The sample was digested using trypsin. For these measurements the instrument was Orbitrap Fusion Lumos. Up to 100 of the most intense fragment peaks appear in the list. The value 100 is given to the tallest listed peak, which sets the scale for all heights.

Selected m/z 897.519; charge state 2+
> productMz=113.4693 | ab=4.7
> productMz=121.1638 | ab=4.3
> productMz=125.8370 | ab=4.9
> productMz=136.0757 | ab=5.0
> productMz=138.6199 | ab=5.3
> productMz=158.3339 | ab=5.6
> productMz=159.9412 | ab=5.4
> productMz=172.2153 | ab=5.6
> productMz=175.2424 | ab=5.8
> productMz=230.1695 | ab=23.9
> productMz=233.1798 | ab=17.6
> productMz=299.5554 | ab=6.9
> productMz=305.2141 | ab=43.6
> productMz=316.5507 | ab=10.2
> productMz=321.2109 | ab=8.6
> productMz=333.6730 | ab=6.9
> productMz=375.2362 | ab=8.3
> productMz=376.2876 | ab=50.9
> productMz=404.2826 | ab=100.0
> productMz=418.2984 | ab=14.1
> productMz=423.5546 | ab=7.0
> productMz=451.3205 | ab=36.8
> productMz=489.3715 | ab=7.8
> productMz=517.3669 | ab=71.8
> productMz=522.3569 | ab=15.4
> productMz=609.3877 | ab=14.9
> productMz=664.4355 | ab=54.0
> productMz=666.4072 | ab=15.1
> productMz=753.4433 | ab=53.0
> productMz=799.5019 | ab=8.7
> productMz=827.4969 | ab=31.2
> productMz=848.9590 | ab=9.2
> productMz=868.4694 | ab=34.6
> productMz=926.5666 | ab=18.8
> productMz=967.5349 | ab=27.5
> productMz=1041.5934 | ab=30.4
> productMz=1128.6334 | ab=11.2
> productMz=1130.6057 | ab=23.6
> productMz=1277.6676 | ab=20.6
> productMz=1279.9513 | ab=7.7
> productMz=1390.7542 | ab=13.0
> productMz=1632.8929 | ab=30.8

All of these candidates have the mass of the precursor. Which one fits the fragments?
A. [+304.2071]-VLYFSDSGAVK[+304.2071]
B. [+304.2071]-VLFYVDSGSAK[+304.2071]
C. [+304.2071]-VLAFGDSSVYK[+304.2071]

Option: B; peptide: [+304.2071]-VLFYVDSGSAK[+304.2071].

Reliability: 99%
Fragment matches:
136.0757,Imm-Y
305.2141,cleaved tag
376.2876,a1
404.2826,b1
451.3205,y1
489.3715,a2
517.3669,b2
522.3569,y2
609.3877,y3
664.4355,b3
666.4072,y4
753.4433,y5
799.5019,a4
827.4969,b4
868.4694,y6
926.5666,b5
967.5349,y7
1041.5934,b6
1128.6334,b7
1130.6057,y8
1277.6676,y9
1390.7542,y10